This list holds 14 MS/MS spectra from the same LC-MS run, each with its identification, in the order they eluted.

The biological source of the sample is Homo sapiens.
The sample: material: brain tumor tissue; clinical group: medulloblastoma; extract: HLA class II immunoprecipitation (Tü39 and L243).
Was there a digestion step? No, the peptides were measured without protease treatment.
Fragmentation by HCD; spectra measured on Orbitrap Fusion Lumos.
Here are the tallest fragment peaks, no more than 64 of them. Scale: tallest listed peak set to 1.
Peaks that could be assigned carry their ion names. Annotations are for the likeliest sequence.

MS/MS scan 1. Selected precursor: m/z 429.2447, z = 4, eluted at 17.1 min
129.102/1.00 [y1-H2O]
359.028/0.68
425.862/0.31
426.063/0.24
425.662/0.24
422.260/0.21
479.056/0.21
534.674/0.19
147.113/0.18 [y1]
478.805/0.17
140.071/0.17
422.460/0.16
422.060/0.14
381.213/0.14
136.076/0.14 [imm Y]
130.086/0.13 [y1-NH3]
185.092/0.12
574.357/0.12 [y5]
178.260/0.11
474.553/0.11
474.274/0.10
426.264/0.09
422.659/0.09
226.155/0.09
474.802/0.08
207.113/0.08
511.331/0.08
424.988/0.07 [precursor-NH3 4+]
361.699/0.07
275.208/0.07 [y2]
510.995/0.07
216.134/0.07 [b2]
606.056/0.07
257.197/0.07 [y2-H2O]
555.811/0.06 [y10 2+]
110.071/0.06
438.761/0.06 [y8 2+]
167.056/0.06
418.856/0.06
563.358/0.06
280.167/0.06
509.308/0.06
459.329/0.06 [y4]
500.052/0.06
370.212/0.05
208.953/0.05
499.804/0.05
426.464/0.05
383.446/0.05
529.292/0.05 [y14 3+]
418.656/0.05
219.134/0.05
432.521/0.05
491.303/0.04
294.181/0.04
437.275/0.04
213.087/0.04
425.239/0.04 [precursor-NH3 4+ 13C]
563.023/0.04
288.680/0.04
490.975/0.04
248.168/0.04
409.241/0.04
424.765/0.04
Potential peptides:
1. KSKM[+15.9949]IYASSKDAIKK - confident
Molecular formula: C75H132N20O23S; Bonds covered: 8 of 14; Order taken from the database: K3-I5, Y6-A7, S8-K10, A12-I13

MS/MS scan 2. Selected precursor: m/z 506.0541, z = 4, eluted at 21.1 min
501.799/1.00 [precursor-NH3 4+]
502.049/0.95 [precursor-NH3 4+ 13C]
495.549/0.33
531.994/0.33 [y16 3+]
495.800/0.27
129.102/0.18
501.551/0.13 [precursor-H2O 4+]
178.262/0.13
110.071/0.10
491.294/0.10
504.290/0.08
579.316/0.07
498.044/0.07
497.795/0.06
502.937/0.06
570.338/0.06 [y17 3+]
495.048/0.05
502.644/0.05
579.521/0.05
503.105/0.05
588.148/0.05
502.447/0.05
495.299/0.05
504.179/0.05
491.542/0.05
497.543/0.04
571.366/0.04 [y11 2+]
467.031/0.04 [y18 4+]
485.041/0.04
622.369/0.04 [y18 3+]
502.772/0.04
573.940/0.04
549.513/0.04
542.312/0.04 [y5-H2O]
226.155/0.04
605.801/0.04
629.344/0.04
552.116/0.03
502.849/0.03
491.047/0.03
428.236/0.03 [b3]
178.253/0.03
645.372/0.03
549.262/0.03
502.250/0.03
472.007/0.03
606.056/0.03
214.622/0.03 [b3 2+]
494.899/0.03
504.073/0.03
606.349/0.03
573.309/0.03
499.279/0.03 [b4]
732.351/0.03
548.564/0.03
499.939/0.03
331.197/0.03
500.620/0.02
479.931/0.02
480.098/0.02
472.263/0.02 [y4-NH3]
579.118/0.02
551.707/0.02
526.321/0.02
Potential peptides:
1. RRDAPAGRKVGLIAARRTG - fairly confident
Molecular formula: C84H153N35O23; Bonds covered: 5 of 18; Order taken from the database: P5-R8, K9-G19

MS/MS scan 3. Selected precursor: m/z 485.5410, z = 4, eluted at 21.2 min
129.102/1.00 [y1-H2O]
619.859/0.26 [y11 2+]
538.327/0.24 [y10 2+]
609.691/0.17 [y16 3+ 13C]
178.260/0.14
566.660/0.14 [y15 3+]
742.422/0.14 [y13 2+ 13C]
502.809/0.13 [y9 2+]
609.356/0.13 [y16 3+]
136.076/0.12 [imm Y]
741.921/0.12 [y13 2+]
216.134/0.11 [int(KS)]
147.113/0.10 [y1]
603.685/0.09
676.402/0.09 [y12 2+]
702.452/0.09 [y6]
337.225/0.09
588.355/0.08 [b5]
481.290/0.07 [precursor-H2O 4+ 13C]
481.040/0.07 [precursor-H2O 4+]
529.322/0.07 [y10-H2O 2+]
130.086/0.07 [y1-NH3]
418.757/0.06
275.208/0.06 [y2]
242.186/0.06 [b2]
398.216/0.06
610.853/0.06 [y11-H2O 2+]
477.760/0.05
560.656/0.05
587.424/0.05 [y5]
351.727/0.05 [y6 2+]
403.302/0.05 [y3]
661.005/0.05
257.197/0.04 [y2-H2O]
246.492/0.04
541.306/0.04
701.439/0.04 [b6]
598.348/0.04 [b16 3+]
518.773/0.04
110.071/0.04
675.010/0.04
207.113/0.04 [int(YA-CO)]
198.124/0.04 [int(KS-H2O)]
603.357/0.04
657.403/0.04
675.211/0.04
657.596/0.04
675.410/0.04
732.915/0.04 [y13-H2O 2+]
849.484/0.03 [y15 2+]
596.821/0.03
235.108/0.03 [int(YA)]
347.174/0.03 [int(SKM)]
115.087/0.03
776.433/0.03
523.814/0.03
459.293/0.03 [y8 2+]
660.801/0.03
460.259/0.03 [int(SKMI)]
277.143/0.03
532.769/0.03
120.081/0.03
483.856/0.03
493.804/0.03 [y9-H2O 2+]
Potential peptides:
1. LKSKMIYASSKDAIKKK - confident
Molecular formula: C87H155N23O24S; Bonds covered: 13 of 16; Order taken from the database: S3-K4, S10-K11, A13-I14

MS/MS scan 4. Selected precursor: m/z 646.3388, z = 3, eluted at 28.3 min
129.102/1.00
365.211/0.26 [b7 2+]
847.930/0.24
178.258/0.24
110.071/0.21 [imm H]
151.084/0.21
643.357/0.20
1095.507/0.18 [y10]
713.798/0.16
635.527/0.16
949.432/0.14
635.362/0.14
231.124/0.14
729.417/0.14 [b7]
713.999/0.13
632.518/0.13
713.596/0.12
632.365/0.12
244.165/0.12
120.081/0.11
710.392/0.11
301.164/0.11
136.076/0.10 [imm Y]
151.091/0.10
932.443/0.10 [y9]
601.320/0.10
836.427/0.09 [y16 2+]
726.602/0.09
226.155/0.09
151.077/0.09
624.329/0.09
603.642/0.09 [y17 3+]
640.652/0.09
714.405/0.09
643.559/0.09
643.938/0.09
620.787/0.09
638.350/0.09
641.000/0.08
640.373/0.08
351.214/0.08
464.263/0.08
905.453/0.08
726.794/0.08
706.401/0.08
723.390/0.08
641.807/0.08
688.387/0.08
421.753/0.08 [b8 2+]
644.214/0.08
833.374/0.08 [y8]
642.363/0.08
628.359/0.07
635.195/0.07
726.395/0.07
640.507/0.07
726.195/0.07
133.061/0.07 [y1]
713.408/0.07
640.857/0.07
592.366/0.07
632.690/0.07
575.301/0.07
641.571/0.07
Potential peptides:
1. KHGGVIHIYVDKNSAQGN - fairly confident
Molecular formula: C84H133N27O26; Bonds covered: 7 of 17; Order taken from the database: G3-H7, D11-G17

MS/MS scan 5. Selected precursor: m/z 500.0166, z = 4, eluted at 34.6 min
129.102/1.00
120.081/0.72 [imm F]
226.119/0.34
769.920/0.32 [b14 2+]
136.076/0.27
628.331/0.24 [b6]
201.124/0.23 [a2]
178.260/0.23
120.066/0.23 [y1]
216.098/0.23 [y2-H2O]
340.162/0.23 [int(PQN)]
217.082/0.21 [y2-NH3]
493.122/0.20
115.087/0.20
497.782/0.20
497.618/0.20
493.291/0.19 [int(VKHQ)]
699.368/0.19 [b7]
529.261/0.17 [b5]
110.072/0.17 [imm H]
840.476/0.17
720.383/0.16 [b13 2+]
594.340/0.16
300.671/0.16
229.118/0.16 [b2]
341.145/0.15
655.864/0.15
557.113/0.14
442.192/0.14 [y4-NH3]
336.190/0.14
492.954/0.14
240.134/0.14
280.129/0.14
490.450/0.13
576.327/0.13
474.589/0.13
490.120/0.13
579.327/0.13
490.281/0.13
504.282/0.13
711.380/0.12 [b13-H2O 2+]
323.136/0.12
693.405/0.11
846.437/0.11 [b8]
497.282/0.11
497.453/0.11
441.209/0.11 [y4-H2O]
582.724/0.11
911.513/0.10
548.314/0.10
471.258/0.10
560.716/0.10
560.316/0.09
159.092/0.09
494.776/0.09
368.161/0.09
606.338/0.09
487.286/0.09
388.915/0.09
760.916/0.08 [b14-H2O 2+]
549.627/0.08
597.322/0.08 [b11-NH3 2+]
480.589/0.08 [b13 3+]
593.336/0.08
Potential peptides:
1. VEKGDVAFVKHQTVPQNT - fairly confident
Molecular formula: C88H141N25O28; Bonds covered: 8 of 17; Order taken from the database: V1-E2, K3-D5, V9-T13, P15-N17

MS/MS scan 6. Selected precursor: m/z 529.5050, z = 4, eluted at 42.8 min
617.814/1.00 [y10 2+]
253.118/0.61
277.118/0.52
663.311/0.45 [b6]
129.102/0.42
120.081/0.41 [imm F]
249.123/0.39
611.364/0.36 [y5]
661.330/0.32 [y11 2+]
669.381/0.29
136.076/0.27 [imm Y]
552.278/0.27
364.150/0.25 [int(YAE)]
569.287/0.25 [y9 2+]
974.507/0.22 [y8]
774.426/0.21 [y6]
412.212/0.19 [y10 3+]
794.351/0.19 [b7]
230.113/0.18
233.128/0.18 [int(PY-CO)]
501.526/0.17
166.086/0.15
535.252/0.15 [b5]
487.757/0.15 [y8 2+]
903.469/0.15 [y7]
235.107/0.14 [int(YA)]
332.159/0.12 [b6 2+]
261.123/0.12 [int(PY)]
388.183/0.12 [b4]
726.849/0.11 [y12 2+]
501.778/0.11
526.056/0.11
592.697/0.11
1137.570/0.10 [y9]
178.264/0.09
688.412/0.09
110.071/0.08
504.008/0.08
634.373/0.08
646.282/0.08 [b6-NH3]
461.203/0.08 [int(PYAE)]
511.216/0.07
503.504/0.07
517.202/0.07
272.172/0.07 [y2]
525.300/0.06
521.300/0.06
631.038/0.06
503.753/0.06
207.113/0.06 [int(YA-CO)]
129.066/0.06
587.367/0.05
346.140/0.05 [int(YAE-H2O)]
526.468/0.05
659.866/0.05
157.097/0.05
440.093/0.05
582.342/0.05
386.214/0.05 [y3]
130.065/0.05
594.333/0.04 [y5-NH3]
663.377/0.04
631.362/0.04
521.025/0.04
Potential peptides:
1. KSGDFQMSPYAEYPKNPR - confident
Molecular formula: C94H139N25O29S; Bonds covered: 12 of 17; Order taken from the database: K1-D4, P14-K15, P17-R18

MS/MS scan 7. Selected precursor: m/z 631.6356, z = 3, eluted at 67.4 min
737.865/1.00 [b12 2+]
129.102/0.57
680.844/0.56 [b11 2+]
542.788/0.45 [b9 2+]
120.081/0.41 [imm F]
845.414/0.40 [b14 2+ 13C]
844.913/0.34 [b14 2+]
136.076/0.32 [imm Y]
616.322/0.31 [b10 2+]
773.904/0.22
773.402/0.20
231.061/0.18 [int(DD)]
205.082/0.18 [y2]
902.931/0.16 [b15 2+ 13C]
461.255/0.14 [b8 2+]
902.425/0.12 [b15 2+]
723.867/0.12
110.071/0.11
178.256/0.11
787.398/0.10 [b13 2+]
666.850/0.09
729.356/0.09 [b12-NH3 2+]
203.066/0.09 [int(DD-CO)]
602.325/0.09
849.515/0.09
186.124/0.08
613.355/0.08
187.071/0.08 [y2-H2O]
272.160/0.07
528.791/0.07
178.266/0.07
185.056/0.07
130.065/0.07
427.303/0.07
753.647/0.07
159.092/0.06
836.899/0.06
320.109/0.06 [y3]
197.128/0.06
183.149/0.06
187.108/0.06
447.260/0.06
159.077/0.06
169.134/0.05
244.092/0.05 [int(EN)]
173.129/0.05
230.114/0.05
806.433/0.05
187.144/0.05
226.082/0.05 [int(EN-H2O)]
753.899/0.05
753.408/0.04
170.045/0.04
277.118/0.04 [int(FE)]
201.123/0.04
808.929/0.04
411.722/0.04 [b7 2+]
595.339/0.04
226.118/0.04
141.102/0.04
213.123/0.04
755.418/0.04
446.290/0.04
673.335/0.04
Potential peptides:
1. RSRGFAFVYFENVDDA - confident
Molecular formula: C86H121N23O26; Bonds covered: 9 of 15; Order taken from the database: R1-F7

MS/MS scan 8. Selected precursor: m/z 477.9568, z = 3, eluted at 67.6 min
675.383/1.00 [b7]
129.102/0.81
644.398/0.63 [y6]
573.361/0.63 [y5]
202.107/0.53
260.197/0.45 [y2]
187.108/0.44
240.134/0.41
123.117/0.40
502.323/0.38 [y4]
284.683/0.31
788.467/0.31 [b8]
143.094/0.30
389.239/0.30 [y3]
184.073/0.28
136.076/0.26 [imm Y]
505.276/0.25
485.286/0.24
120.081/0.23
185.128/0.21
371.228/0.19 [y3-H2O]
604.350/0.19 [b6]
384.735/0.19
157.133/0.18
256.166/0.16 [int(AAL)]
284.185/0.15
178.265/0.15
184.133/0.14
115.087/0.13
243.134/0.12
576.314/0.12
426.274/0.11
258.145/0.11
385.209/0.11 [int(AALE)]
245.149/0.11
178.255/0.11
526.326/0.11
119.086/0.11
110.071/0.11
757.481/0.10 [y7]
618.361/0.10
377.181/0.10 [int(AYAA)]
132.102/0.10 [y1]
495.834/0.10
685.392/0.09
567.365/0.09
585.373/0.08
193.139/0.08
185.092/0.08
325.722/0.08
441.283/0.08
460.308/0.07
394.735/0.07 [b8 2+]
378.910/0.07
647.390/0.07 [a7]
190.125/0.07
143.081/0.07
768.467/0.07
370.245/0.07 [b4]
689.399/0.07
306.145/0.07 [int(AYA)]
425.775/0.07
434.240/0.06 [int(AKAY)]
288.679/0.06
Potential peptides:
1. VAKAYAALAALEKL - confident
Molecular formula: C67H114N16O18; Bonds covered: 9 of 13; Order taken from the database: V1-A4, Y5-A6

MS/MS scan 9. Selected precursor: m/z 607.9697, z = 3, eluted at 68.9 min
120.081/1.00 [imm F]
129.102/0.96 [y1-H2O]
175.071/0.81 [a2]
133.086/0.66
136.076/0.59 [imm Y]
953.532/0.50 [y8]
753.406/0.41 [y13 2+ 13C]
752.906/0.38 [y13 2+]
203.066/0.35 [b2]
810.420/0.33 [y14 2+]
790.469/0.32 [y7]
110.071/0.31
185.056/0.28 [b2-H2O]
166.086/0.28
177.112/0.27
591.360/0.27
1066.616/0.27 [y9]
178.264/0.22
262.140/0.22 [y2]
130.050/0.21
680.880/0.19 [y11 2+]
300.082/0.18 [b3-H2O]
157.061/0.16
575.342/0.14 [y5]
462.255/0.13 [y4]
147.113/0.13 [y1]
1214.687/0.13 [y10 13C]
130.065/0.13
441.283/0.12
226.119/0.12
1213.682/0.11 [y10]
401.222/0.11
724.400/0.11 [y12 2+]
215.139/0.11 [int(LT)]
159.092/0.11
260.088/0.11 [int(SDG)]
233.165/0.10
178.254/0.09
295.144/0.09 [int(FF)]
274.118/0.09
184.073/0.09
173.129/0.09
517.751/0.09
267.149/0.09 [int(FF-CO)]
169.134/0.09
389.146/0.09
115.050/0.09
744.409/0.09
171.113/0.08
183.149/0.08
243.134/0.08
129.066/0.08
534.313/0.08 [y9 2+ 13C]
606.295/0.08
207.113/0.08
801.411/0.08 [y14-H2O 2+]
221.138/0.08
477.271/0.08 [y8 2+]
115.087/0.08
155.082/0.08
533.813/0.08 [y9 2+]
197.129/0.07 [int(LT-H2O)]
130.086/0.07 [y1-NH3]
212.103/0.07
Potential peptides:
1. DSDGSFFLYSKLTVDK - confident
Molecular formula: C83H124N18O28; Bonds covered: 12 of 15; Order taken from the database: D1-S2, S10-K11, T13-V14

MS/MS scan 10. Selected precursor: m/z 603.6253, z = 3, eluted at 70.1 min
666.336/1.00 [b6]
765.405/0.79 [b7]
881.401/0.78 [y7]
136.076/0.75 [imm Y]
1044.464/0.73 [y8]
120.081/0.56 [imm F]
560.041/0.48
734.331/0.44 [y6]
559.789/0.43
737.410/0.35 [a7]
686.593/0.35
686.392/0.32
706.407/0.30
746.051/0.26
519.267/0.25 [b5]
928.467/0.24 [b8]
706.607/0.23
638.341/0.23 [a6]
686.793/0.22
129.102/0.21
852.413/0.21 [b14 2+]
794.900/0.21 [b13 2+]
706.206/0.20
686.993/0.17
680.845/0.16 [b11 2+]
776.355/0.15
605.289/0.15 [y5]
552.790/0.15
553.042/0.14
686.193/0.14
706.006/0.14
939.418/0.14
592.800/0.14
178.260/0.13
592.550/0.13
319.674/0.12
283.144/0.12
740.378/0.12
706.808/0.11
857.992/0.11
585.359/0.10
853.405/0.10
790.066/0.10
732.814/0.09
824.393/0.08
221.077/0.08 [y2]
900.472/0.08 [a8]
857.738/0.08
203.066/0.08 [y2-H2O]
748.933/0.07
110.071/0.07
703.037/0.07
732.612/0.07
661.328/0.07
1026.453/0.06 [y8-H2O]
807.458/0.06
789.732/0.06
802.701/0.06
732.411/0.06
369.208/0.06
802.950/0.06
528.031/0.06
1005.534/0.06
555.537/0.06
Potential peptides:
1. SRGFAFVYFERIDDS - confident
Molecular formula: C83H117N21O25; Bonds covered: 9 of 14; Order taken from the database: S1-A5, I12-D13

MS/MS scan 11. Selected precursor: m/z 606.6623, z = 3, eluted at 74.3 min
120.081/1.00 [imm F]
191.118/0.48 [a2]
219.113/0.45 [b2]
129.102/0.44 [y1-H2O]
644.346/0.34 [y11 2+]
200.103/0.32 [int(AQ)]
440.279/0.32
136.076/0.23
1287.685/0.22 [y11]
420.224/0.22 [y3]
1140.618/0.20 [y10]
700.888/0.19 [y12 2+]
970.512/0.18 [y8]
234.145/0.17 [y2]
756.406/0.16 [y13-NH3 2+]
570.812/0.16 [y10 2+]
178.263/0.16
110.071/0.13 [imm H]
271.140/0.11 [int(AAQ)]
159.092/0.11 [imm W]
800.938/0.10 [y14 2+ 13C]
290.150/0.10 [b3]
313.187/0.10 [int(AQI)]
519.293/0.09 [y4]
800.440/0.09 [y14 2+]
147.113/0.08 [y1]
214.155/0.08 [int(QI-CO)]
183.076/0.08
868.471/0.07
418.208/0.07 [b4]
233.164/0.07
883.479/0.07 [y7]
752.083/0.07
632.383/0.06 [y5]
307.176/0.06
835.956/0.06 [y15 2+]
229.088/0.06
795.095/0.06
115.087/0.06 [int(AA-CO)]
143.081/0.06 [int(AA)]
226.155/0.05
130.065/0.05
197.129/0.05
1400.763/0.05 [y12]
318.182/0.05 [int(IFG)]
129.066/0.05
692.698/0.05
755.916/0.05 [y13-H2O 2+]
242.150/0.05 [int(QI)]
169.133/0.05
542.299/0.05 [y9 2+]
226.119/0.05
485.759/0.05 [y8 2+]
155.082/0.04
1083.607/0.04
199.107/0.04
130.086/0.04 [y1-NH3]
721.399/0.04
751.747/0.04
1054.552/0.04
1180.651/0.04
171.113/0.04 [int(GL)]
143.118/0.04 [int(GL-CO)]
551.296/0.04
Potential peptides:
1. FAAQIFGLSNHLVWSK - confident
Molecular formula: C87H128N22O21; Bonds covered: 14 of 15; Order taken from the database: N10-H11

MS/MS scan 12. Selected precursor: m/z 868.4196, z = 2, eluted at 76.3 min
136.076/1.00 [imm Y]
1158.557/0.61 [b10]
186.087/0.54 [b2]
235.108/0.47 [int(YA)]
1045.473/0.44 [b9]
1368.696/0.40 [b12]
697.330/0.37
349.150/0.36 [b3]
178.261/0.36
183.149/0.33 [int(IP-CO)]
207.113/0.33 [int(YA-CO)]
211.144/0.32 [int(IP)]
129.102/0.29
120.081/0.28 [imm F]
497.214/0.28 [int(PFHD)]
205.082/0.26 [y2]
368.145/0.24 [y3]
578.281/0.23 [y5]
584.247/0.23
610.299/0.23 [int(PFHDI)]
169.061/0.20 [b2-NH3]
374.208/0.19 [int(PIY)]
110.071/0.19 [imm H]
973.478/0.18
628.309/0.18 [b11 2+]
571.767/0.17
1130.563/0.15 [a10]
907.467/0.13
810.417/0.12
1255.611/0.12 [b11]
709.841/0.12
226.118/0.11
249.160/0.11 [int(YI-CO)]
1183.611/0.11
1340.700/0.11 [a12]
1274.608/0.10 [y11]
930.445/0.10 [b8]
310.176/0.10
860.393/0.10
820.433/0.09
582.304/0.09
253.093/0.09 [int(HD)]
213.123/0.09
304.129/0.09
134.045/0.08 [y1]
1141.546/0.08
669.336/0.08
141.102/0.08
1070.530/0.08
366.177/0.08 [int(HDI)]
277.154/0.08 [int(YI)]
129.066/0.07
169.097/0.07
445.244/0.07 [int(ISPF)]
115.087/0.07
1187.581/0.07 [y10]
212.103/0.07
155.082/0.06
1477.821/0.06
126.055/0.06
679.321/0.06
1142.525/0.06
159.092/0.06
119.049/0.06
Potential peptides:
1. GQYISPFHDIPIYAD - confident
Molecular formula: C82H114N18O24; Bonds covered: 11 of 14; Order taken from the database: G1-Q2, P6-H8

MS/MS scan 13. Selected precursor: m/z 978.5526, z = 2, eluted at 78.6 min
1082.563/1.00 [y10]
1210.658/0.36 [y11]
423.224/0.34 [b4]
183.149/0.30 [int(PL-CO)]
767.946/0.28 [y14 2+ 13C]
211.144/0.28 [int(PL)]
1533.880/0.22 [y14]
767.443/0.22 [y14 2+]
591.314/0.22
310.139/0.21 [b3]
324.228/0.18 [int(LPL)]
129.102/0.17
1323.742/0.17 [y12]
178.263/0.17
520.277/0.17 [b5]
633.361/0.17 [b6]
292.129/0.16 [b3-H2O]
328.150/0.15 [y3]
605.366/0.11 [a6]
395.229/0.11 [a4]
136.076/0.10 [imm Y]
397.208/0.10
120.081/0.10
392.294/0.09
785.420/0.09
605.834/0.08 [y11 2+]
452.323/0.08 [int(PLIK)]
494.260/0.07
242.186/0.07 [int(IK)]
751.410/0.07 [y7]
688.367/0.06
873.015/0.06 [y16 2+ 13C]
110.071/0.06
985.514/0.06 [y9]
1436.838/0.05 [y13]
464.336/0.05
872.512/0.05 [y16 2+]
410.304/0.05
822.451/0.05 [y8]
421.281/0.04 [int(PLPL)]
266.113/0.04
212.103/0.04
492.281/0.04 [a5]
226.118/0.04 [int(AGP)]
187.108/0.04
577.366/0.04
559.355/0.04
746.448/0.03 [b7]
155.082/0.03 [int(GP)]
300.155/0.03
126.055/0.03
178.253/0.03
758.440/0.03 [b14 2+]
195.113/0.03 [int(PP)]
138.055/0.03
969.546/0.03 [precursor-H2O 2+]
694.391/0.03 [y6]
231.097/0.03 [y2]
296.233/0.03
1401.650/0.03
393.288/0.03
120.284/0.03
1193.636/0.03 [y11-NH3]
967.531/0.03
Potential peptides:
1. [-17.0265]-QTPLPLIKPYAGPRLPPD - confident
Molecular formula: C93H146N22O24; Bonds covered: 14 of 17; Order taken from the database: Q1-T2, P13-R14, P17-D18

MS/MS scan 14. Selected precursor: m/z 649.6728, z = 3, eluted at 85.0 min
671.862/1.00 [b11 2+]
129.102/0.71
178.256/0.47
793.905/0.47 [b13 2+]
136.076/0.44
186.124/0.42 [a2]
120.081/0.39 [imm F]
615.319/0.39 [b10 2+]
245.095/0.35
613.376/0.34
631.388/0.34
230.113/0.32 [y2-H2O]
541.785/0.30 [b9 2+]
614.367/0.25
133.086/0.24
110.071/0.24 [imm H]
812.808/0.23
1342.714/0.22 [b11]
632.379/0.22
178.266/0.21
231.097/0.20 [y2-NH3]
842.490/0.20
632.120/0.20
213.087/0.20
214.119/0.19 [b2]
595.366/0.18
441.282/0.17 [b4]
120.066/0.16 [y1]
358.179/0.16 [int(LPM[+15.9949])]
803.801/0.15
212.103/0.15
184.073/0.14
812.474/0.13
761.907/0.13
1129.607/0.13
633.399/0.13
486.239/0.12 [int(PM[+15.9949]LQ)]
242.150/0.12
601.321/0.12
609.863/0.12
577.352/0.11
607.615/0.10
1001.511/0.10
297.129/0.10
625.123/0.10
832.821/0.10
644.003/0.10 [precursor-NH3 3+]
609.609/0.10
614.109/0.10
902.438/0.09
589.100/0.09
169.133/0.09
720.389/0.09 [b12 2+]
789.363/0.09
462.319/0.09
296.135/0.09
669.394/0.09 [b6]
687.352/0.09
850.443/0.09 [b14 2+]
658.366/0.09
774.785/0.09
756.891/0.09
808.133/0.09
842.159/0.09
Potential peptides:
1. NVKVLDFEHFLPM[+15.9949]LQT - confident
Molecular formula: C90H139N21O25S; Bonds covered: 10 of 15; Order taken from the database: N1-V2, K3-V4, L5-D6, F7-H9